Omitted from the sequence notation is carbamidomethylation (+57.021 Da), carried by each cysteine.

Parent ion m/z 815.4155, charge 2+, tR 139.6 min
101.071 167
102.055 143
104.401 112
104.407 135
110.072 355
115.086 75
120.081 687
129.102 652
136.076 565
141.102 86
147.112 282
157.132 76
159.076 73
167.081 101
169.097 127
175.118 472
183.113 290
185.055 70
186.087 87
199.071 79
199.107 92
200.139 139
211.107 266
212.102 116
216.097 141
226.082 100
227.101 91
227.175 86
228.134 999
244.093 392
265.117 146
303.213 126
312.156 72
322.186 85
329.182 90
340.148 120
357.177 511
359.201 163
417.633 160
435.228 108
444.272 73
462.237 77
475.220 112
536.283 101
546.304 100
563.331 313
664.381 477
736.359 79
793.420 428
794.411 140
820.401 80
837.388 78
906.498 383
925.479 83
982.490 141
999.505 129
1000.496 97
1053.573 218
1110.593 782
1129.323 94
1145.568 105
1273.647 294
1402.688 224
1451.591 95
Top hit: LNEYGFLETPYRK
How sure: 0.99
Share of listed intensity explained: 64%
Bond coverage: 10 of 12
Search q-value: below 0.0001
Observed mass: 1628.816 Da
Residues whose order the peaks leave open: L1-N2, P10-Y11
Ion assignments: y1 (147.11), y2 (303.21), y4 (563.33), y5 (664.38), y6 (793.42), y7 (906.50), y8 (1053.57), y9 (1110.59), y10 (1273.65), y11 (1402.69), b2 (228.13), b3 (357.18), y1-H2O (129.10), y4-NH3 (546.30), b2-NH3 (211.11), b3-NH3 (340.15), a2 (200.14), a3 (329.18), TP internal (199.11), NE-CO internal (216.10), NE-H2O internal (226.08), NE internal (244.09), imm. E (102.06), imm. F (120.08), imm. Y (136.08)

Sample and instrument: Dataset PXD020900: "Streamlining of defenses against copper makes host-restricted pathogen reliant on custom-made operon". The material is from Bordetella bronchiseptica. Sample details: material: cells; medium: Stainer-Scholte medium. Digestion: trypsin. Instrument = Q Exactive.